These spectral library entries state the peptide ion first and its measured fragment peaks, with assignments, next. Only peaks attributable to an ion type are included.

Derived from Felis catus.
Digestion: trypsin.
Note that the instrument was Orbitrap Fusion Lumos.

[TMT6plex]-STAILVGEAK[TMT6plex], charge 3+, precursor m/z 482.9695
102.055 41 Imm-E
157.097 31 internal VG
159.076 48 internal GE-CO
187.071 64 internal GE
230.170 170 whole tag
286.139 17 internal VGE
317.201 22 b1
376.275 458 y1
390.255 14 a2
418.249 47 b2
447.312 430 y2
461.291 53 a3
471.275 19 b3-H2O
489.286 513 b3
558.343 28 y3-H2O
574.374 101 a4
576.354 135 y3
602.369 999 b4
615.365 37 y4-H2O
633.375 676 y4
687.458 34 a5
715.453 632 b5
732.442 127 y5
814.520 40 b6
871.541 28 b7
Confidence in the match: 0.99

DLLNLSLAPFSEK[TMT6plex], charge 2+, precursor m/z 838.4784
120.080 212 Imm-F
200.139 76 internal LN-CO
201.123 283 a2
228.134 248 internal LN
229.118 291 b2
230.170 433 whole tag
297.155 60 internal NLS-H2O
315.166 53 internal NLS
324.192 43 b3-H2O
341.218 105 internal LLN
342.201 108 b3
376.275 334 y1
439.217 56 b4-NH3
456.242 86 b4
505.314 62 y2
569.330 54 b5
592.350 239 y3
772.441 47 y12-NH3++
836.470 999 y5
907.507 256 y6
1020.589 113 y7
1107.622 170 y8
Confidence in the match: 0.99

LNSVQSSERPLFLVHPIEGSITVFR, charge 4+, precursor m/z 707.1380
110.071 474 Imm-H
120.080 45 Imm-F
175.119 77 y1
183.149 168 internal PL-CO
200.139 41 a2
202.082 35 internal NS
211.107 83 b2-NH3
211.144 69 internal PL
228.134 198 b2
235.119 49 internal HP
297.155 106 b3-H2O
298.140 32 b3-NH3
305.161 39 y2-NH3
315.166 82 b3
522.303 40 y4
559.813 117 y10++
619.338 113 y11-H2O++
628.343 72 y11++
722.419 31 y6
762.080 33 y20+++
779.440 232 y7
804.771 42 y21+++
805.106 73 y21+++ 13C
866.806 58 y23+++
908.481 488 y8
1021.564 205 y9
1100.608 36 y10-H2O
1118.617 999 y10
1142.623 33 y20++
1206.654 32 y21++
1255.679 93 y11
1256.689 95 y11 13C
Confidence in the match: 0.99

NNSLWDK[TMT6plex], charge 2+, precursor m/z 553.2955
159.091 67 Imm-W
184.071 108 internal NS-H2O
201.098 25 a2
202.082 13 internal NS
212.066 154 b2-NH3
229.093 346 b2
230.170 171 whole tag
288.130 12 a3
298.114 385 b3-H2O
299.098 94 b3-NH3
316.125 147 b3
376.275 526 y1
411.198 65 b4-H2O
430.247 23 y5-H2O++
473.291 16 y2-H2O
491.302 505 y2
659.370 25 y3-H2O
660.355 29 y3-NH3
677.380 999 y3
790.464 259 y4
859.485 19 y5-H2O
877.496 211 y5
Confidence in the match: 0.99

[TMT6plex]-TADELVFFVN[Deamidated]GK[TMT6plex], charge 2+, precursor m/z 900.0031
102.055 25 Imm-E
120.080 64 Imm-F
230.169 349 whole tag
303.222 44 a1
331.217 132 b1
376.275 114 y1
402.254 78 b2
433.296 999 y2
517.280 275 b3
531.298 31 y3-NH3
548.322 336 y3
618.325 80 a4
646.322 353 b4
647.390 137 y4
731.410 74 a5
759.406 374 b5
794.457 109 y5
830.476 40 a6
858.473 432 b6
890.990 47 prec-H2O++
941.524 181 y6
977.543 41 a7
1005.540 253 b7
1040.591 74 y7
1124.613 47 a8
1152.608 158 b8
1153.681 32 y8
1251.677 92 b9
1282.715 53 y9
1366.698 132 b10
Confidence in the match: 0.99

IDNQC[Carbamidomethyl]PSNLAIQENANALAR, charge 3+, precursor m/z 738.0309
101.071 103 Imm-Q
158.092 83 y1-NH3
175.118 181 y1
229.118 105 b2
242.149 115 internal IQ
243.108 146 internal NQ
246.155 219 y2
258.108 73 internal QE
299.135 174 internal PSN
343.161 80 b3
359.240 114 y3
412.218 221 internal PSNL
430.277 116 y4
471.219 178 b4
483.254 96 internal PSNLA
484.748 125 y9-H2O++
544.319 304 y5
614.222 97 b5-NH3
615.356 288 y6
631.248 222 b5
712.375 88 y7-NH3
729.398 670 y7
742.888 85 y14++
840.425 91 y8-H2O
841.421 99 y8-NH3
858.440 888 y8
912.347 202 b8-NH3
929.374 334 b8
968.484 127 y9-H2O
969.474 419 y9-NH3
986.497 999 y9
1025.433 81 b9-NH3
1042.454 93 b9
1096.468 85 b10-NH3
1099.582 524 y10
1170.620 179 y11
Confidence in the match: 0.99